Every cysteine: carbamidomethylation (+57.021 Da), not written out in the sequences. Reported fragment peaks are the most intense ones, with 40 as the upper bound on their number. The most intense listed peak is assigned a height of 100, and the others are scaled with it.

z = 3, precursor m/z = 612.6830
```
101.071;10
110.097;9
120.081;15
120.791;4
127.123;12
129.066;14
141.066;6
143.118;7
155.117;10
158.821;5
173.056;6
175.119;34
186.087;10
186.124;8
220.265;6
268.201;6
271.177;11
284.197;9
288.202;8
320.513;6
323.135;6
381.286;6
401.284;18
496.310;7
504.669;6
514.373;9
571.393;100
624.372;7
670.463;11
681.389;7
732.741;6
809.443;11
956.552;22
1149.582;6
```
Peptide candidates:
1) [+26.0157]-KLLDQGQAGDNVGLLLR, very likely
Theoretical neutral mass: 1835.0265 Da; Share of listed intensity explained: 78%; Backbone bonds with an ion: 14 of 16; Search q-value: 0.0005; Organism: Cupriavidus necator; Neutral mass: 1835.027 Da
Interpreted peaks:
571.393	y5
175.119	y1
956.552	y9
401.284	y3
129.066	int AG
127.123	a1
809.443	b7
670.463	y6
271.177	y2-NH3
101.071	imm(Q)
155.117	b1
186.087	int QG
284.197	int GLL
514.373	y4
288.202	y2
624.372	b5
681.389	b6
496.310	b4
268.201	b2
173.056	int GD
381.286	b3

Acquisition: The biological material was derived from Cupriavidus necator H16. Conditions of this sample: strain: Re2058/pCB113 (derived from H16); material: promoter pull-down eluate from crude protein extract; medium: mineral salts medium with canola oil and urea; treatment: promoter DNA pull-down. The proteins were cleaved with trypsin. Instrument of acquisition: Q Exactive HF. These are deconvoluted peaks, so an ion of higher charge, the precursor included, can appear at its 1+ m/z.